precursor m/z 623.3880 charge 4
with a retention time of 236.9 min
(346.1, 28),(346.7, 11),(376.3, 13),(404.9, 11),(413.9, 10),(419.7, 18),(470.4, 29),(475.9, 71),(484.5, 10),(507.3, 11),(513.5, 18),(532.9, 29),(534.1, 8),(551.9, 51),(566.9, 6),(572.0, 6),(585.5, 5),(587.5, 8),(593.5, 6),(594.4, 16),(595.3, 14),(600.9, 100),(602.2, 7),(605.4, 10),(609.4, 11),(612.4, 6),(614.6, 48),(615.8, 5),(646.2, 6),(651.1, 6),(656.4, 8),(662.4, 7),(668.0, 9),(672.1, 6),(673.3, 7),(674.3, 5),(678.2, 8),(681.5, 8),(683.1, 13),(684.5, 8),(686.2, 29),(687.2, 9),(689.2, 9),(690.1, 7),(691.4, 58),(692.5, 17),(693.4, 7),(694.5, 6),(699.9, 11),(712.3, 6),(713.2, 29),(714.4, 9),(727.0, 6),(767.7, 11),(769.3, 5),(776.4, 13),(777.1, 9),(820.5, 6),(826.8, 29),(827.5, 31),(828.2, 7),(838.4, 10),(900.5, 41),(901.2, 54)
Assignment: [TMT6plex]-VLGLTLLQK[TMT6plex]LDFPSMK[TMT6plex], 0.99
Mods: a TMT 6/10/11-plex tag on the N-terminus, a TMT 6/10/11-plex tag on K9 and a TMT 6/10/11-plex tag on K16
Formula: C108[13C]12H203N22[15N]3O28S
Monoisotopic mass: 2489.5264 Da
Precursor mass error: -1.4 ppm
Bonds covered: 7 of 15
Organism: Rattus norvegicus
Fragment annotation:
ion	m/z
y1	376.3
y2	507.3
y4	691.4
y5	838.4
y5++	419.7
y9++	776.4
b4	612.4
b9++	713.2
b11++	827.5
b12++	900.5
y4-H2O	673.3
y5-H2O	820.5
y3 or b4-H2O	594.4
y4 iso1	692.5

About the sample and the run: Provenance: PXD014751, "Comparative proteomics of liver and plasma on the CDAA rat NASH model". This sample is of Rattus norvegicus origin. Sample details: strain: Han Wistar (RjHan:WI); time: 12 weeks on diet; diet: CDAA and CSAA animals mixed in one TMT plex. Digestion enzyme: trypsin. Spectra were recorded on Orbitrap Fusion Lumos using CID fragmentation. Expect fragment mass errors of up to 0.5 m/z.